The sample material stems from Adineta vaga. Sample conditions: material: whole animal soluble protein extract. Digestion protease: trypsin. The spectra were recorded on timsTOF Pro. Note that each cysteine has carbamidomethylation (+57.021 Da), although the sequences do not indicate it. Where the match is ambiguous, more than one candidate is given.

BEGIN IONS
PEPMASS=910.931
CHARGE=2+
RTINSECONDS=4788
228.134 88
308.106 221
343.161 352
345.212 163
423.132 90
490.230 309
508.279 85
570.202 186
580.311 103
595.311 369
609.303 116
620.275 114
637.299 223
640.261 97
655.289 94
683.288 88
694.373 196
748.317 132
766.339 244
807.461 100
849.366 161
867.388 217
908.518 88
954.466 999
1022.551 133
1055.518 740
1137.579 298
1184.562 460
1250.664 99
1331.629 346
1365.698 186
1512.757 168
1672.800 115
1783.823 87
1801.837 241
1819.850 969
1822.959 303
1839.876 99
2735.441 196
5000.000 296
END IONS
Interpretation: NLDFFETPNYEYLR [0.99]
Mods: none | Elemental formula: C85H117N19O26 | Calculated mass: 1819.8417 Da | Bond coverage: 7 of 13 | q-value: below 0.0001 | Residues the ladder does not order: N1-L2, P8-Y10, E11-R14
Ions assigned: 228.134 is b2, 343.161 is b3, 490.230 is b4, 580.311 is y4, 609.303 is a5, 620.275 is b5-NH3, 637.299 is b5, 766.339 is b6, 867.388 is b7, 954.466 is y7, 1055.518 is y8, 1184.562 is y9, 1331.629 is y10
Probable second peptide in the scan: FCFDLDNTLVSYPTK, 2+, precursor 910.43. Ions: 308.106 is b2, 345.212 is y3, 508.279 is y4, 570.202 is b4, 595.311 is y5, 683.288 is b5, 694.373 is y6, 807.461 is y7, 1022.551 is y9, 1137.579 is y10, 1250.664 is y11, 1365.698 is y12, 1512.757 is y13, 1672.800 is y14